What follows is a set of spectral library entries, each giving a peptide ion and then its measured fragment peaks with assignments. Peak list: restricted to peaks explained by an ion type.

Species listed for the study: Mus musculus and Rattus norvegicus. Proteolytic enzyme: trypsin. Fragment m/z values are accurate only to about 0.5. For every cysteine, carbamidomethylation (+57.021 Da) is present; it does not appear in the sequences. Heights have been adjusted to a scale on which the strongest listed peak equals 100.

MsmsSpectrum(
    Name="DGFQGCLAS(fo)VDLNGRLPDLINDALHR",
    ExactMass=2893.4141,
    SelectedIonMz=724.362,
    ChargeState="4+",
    ms2=[(320.01, 2, "b3"), (448.20, 2, "b4"), (476.52, 3, "y8++"), (496.29, 4, "y4"), (611.31, 3, "y5"), (744.23, 10, "y20+++"), (745.62, 4, "y13++"), (797.63, 14, "y21+++"), (802.66, 8, "y14++"), (816.71, 100, "y22+++"), (838.46, 3, "y7"), (859.36, 37, "y15++ or y23+++"), (916.59, 10, "y16++"), (966.20, 4, "y17++"), (1023.73, 12, "y18++"), (1059.23, 16, "y19++"), (1115.94, 6, "y20++")]
)
Confidence: 0.85